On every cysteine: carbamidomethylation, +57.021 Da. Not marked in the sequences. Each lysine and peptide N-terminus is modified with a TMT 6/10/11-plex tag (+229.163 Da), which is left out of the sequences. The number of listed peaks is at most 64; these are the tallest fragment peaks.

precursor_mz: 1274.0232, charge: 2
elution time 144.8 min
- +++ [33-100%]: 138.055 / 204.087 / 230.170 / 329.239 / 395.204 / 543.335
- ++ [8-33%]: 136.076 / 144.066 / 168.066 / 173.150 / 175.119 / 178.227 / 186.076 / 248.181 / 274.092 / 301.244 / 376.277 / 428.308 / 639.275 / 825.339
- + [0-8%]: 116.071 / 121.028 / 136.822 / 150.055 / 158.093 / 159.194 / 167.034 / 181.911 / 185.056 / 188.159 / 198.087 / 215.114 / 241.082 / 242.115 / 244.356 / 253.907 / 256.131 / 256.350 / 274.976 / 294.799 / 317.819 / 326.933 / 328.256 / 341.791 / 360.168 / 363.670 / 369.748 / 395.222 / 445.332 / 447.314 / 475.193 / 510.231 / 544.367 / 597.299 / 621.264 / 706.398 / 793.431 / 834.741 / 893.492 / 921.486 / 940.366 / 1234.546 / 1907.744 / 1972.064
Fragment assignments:
* 136.08 = imm(Y)
* 158.09 = y1-NH3
* 175.12 = y1
* 215.11 = y2-NH3
* 230.17 = whole tag
* 301.24 = a1
* 329.24 = b1
* 395.20 = y3
* 428.31 = b2
* 510.23 = y4
* 543.34 = b3
* 621.26 = y5-H2O
* 639.28 = y5
* 706.40 = b4
* 793.43 = b5
* 825.34 = y7
* 893.49 = a6
* 921.49 = b6
* 940.37 = y8
Candidate: VVDYSQFQES(+79.97)DDADEDYGR (prob. 0.99)
Molecular formula: C102[13C]4H153N25[15N]O45P
Precursor error: -0.3 ppm
Bonds covered: 12 of 18
Precursor neutral mass: 2546.032 Da

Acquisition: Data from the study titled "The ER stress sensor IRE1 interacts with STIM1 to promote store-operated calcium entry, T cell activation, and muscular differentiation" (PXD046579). In terms of species, the sample is from Mus musculus. Recorded for this sample: strain: mouse embryonic fibroblasts; material: cells; medium: 25 mM glucose medium; extract: Fe-NTA phosphopeptide enrichment; mixed genotypes: IRE1 knockout and IRE1 knockout with IRE1-HA re-expression. enzyme=trypsin. The instrument was Orbitrap Fusion Lumos, and the fragmentation method was HCD.